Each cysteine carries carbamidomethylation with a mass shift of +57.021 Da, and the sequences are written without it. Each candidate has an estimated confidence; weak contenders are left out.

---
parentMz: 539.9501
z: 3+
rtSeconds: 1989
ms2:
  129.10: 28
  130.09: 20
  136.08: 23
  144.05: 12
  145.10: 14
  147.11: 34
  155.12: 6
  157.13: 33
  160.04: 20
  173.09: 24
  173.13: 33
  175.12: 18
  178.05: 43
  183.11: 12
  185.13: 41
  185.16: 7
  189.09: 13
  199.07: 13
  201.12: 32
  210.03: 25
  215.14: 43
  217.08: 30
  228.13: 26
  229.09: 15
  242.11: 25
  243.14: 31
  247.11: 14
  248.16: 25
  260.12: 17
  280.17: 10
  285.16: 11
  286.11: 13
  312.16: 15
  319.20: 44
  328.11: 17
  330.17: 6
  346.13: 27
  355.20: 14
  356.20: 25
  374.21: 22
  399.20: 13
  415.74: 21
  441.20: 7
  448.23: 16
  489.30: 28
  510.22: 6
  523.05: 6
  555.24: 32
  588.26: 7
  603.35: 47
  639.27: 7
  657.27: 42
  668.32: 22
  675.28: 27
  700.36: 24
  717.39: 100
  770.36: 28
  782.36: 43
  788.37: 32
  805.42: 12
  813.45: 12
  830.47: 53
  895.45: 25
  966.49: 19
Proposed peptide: IESEESILNNGIATK
Confidence: 0.99
Chemical formula: C68H116N18O27
Mass error: +1.7 ppm
Share of listed intensity explained: 69%
Species: Dictyostelium discoideum
Neutral mass: 1616.828 Da
Peak annotations:
717.39	y7
830.47	y8
603.35	y6
319.20	y3
215.14	a2
657.27	b6-H2O
185.13	int IA
147.11	y1
173.13	int SI-CO
157.13	int IA-CO
788.37	b7
201.12	int SI
243.14	b2
217.08	int ES
129.10	y1-H2O
489.30	y5
770.36	b7-H2O
346.13	int ESE
675.28	b6
228.13	int LN
248.16	y2
700.36	y7-NH3
173.09	int AT
415.74	y8^2
130.09	y1-NH3
328.11	int ESE-H2O
312.16	b3-H2O
229.09	int NN
145.10	int AT-CO
189.09	int ES-CO
399.20	int LNNG
199.07	int ES-H2O
286.11	int NNG
813.45	y8-NH3
183.11	int SI-H2O
285.16	int NGI
588.26	b5
441.20	b4-H2O
330.17	b3

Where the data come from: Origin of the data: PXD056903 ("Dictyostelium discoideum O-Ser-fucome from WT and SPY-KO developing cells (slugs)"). The sample was prepared from Dictyostelium discoideum. The protease here was trypsin. MS2 spectra: HCD, acquired on Q Exactive Plus.